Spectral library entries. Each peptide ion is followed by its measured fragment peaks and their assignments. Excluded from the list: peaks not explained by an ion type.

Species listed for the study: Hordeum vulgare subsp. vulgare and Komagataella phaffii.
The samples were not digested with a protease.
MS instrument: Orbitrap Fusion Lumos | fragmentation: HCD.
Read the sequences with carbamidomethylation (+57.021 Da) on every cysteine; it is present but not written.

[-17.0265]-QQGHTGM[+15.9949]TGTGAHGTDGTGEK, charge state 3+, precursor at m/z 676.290
110.071 <29%> Imm-H
129.102 <16%> y1-H2O
130.085 <9%> y1-NH3
147.112 <17%> y1
333.175 <8%> y3
406.183 <26%> a4
434.177 <24%> b4
451.204 <34%> y9²⁺
491.245 <25%> y5
507.230 <8%> a5
515.233 <9%> y11²⁺
535.227 <17%> b5
592.250 <11%> b6
594.268 <10%> y13²⁺
606.272 <15%> y6
632.263 <10%> b13²⁺
644.791 <9%> y14²⁺
654.956 <100%> precursor-CH4SO³⁺
670.286 <54%> precursor-H2O³⁺
707.330 <22%> y7
711.293 <6%> b15²⁺
714.820 <14%> y16-CH4SO²⁺
737.813 <8%> y16-H2O²⁺
739.286 <7%> b7
746.821 <23%> y16²⁺
759.812 <8%> b16-H2O²⁺
764.341 <53%> y8
768.808 <12%> b16²⁺
788.344 <8%> y17-H2O²⁺
797.340 <18%> y17²⁺
876.359 <8%> b19²⁺
901.399 <15%> y9
932.375 <6%> b20-NH3²⁺
940.873 <8%> b20²⁺
941.378 <11%> b20²⁺+i
1029.453 <9%> y11
1055.411 <7%> b11
1126.455 <22%> b12
Certainty: 99%

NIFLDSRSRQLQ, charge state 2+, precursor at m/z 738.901
120.081 <16%> Imm-F
129.066 <4%> y1-H2O
130.049 <8%> y1-NH3
147.076 <12%> y1
200.139 <44%> a2
228.134 <28%> b2
260.162 <4%> y2
375.203 <21%> b3
429.237 <4%> y7-NH3²⁺
437.747 <100%> y7²⁺
486.257 <8%> y8-H2O²⁺
486.749 <6%> y8-NH3²⁺
495.260 <47%> y8²⁺
551.800 <5%> y9²⁺
609.325 <11%> b10²⁺
616.827 <5%> y10-NH3²⁺
625.339 <8%> y10²⁺
631.364 <6%> y5
665.866 <12%> b11²⁺
729.893 <13%> precursor-H2O²⁺
730.388 <56%> precursor-NH3²⁺
857.457 <7%> y7-NH3
874.491 <5%> y7
971.483 <7%> y8-H2O
972.488 <25%> y8-NH3
989.507 <10%> y8
1085.563 <21%> y9-NH3
1232.641 <21%> y10-NH3
Certainty: 99%

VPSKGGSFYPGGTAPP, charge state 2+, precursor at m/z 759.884
116.070 <10%> y1
120.081 <2%> Imm-F
127.087 <1%> int(PG-CO)
136.076 <3%> Imm-Y
141.102 <2%> int(AP-CO)
155.081 <1%> int(PG)
169.097 <3%> int(AP)
169.134 <2%> a2
197.129 <2%> b2
212.103 <3%> int(PGG)
213.124 <100%> y2
284.161 <2%> b3
313.151 <2%> int(PGGT)
313.189 <3%> int(PSK)
384.189 <3%> int(PGGTA)
596.306 <3%> y7
609.296 <1%> b13-H2O²⁺
742.397 <1%> b8-H2O
905.449 <2%> b9-H2O
923.467 <16%> b9
1020.526 <1%> b10
1077.553 <2%> b11
1217.597 <1%> b13-H2O
1235.615 <4%> b13
1278.659 <5%> a14
1288.638 <8%> b14-H2O
1306.652 <22%> b14
Certainty: 99%

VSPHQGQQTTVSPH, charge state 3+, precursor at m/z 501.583
101.071 <11%> Imm-Q
110.072 <21%> Imm-H
156.077 <61%> y1
159.113 <56%> a2
185.093 <7%> int(SP)
187.108 <45%> b2
235.120 <75%> y2-H2O
253.131 <100%> y2
266.126 <8%> int(HQ)
312.166 <6%> y6-H2O²⁺
322.152 <11%> y3-H2O
340.163 <44%> y3
363.179 <12%> int(PHQ)
367.684 <6%> b7²⁺
376.195 <19%> y7-H2O²⁺
421.219 <8%> b4
439.232 <25%> y4
523.757 <6%> b10-H2O²⁺
524.255 <9%> b10-NH3²⁺
540.280 <41%> y5
548.260 <17%> int(PHQGQ)
601.291 <6%> y11-H2O²⁺
601.787 <17%> y11-NH3²⁺
606.299 <7%> b6
610.296 <25%> y11²⁺
623.323 <7%> y6-H2O
641.326 <37%> y6
649.818 <8%> y12-H2O²⁺
650.313 <18%> y12-NH3²⁺
658.823 <29%> y12²⁺
676.318 <14%> int(PHQGQQ)
693.829 <6%> y13-NH3²⁺
702.340 <9%> y13²⁺
716.345 <5%> b7-H2O
734.359 <22%> b7
751.377 <7%> y7-H2O
752.363 <10%> y7-NH3
862.417 <10%> b8
954.465 <9%> y9
1046.504 <8%> b10-H2O
1047.492 <9%> b10-NH3
1064.512 <11%> b10
1065.505 <14%> y10-NH3
1082.518 <6%> y10
Certainty: 99%